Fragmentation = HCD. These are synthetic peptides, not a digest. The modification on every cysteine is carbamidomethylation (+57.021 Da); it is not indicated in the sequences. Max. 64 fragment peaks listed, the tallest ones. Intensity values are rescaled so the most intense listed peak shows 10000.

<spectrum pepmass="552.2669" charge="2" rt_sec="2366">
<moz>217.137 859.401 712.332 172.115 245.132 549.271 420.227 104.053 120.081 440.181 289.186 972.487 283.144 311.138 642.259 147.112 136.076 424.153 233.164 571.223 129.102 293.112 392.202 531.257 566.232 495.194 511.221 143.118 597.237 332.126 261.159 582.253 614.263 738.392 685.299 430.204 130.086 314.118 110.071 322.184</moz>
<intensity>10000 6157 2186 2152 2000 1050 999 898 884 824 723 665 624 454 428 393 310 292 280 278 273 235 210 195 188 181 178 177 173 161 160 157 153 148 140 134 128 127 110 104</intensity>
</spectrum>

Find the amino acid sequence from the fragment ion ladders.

The precursor ion at m/z 552.2669 carries charge 2+, so its neutral mass is 1102.519 Da.

y fragments, read from the C-terminus, starting with one water and one proton (19.018):
y1 147.112: +128.094 = K
y3 289.186: +142.074 = possibly A + A
y4 420.227: +131.041 = M
y5 549.271: +129.044 = E
y6 712.332: +163.061 = Y
y7 859.401: +147.069 = F
y8 972.487: +113.086 = L/I
Interval from the last y ion to the full peptide (MH+): 131.04 = M

Starting from a proton (1.007), the b series reads from the N-terminus:
b2 245.132: +244.125 = perhaps F + P, or L/I + M (order unknown)
b3 392.202: +147.070 = F

These singly charged ions give only part of the sequence: MLFYEM(142.074 Da)K. Leu and Ile weigh the same, so both are written L.

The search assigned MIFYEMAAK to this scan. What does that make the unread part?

Gap 142.074 -> AA (142.074)
Whole peptide: calculated 1102.519 Da, measured 1102.519.

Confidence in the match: 0.99
Fragment assignments: y1 = 147.112 | y3 = 289.186 | y4 = 420.227 | y5 = 549.271 | y6 = 712.332 | y7 = 859.401 | y7^2 = 430.204 | y8 = 972.487 | b2 = 245.132 | b3 = 392.202 | y1-18 = 129.102 | y1-17 = 130.086 | y5-18 = 531.257 | a2 = 217.137 | int. IF-28 = 233.164 | int. IF = 261.159 | int. FY-28 = 283.144 | int. YE = 293.112 | int. FY = 311.138 | int. EMA-18 = 314.118 | int. EMA = 332.126 | int. YEM = 424.153 | int. FYE = 440.181 | int. YEMA = 495.194 | int. FYEM = 571.223 | Imm-M = 104.053 | Imm-F = 120.081 | Imm-Y = 136.076